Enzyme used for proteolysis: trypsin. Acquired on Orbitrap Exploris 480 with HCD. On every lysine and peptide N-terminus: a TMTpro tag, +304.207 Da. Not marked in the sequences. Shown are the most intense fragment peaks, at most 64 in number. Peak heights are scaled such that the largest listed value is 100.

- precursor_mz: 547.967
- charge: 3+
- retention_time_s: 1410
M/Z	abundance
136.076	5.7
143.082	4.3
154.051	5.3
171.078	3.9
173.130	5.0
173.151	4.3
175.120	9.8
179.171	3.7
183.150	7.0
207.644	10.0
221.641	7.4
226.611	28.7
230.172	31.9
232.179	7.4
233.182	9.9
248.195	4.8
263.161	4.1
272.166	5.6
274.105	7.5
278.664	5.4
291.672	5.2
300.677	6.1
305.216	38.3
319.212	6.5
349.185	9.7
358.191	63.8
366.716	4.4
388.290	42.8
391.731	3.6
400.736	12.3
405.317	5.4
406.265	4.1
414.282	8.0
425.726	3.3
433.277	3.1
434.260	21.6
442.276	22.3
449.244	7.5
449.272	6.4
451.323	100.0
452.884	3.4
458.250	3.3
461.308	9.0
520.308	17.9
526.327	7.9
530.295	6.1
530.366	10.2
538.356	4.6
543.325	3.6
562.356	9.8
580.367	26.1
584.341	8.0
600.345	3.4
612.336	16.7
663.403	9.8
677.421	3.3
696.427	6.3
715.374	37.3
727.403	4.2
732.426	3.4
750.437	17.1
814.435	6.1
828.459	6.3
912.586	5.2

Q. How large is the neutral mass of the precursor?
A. Subtract 1.00728 from the m/z and multiply the result by 3: 1640.879 Da.

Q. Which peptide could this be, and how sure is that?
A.
* HTGDISM(+15.99)EK, probability 99%

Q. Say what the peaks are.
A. 221.641 (b1^2) | 263.161 (b2-H2O^2) | 272.166 (b2^2) | 274.105 (internal-TGD) | 291.672 (b3-H2O^2) | 300.677 (b3^2) | 305.216 (tag ion) | 349.185 (b4-H2O^2) | 358.191 (b4^2) | 414.282 (a1) | 442.276 (b1) | 449.244 (b6-H2O^2) | 451.323 (y1) | 458.250 (b6^2) | 543.325 (b2) | 562.356 (y2-H2O) | 580.367 (y2) | 600.345 (b3) | 663.403 (y3-CH4SO) | 715.374 (b4) | 727.403 (y3) | 750.437 (y4-CH4SO) | 814.435 (y4) | 828.459 (b5)

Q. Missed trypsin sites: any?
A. None present.

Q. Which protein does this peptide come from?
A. Serine/threonine-protein kinase N1 (Pkn1, P70268), residues 547 to 555.

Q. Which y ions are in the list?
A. y1, y2, y3 and y4.